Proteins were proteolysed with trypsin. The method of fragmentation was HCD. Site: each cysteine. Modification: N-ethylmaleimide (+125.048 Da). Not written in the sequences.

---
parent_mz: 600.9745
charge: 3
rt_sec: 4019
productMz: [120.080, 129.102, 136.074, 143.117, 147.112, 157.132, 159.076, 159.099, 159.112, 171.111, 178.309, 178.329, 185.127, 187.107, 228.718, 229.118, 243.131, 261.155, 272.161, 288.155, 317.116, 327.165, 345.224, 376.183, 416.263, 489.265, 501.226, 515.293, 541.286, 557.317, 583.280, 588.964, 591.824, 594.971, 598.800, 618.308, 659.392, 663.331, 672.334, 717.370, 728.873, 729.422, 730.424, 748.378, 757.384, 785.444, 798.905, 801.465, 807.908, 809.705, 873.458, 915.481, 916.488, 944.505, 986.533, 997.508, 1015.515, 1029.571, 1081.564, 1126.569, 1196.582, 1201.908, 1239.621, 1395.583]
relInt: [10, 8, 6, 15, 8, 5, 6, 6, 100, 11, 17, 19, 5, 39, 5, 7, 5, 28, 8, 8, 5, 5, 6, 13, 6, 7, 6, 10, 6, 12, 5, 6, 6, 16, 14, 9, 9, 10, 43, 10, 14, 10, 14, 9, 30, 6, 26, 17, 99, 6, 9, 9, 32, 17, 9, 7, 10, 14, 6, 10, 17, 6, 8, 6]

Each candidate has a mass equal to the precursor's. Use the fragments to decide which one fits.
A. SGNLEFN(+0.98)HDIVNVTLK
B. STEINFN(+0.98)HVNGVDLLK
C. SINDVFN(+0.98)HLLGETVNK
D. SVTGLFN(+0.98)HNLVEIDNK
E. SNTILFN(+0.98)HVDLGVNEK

SVTGLFN(+0.98)HNLVEIDNK, candidate D.

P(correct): 99%
Interpreted peaks: a2 at 159.112, y14(2+) at 807.908, y11(2+) at 672.334, b2 at 187.107, y13(2+) at 757.384, y2 at 261.155, y14-H2O(2+) at 798.905, y10 at 1196.582, y8 at 944.505, precursor-H2O(3+) at 594.971, GL-CO internal at 143.117, y12(2+) at 728.873, y10(2+) at 598.800, y3 at 376.183, GL internal at 171.111, y6 at 717.370, y11-H2O(2+) at 663.331, Imm-F at 120.080, y5 at 618.308, y13-H2O(2+) at 748.378, TGL internal at 272.161, y1-H2O at 129.102, y1 at 147.112, b3 at 288.155, y4 at 489.265, VE internal at 229.118, y9 at 1081.564, TG internal at 159.076, y9(2+) at 541.286, b4-H2O at 327.165, EI internal at 243.131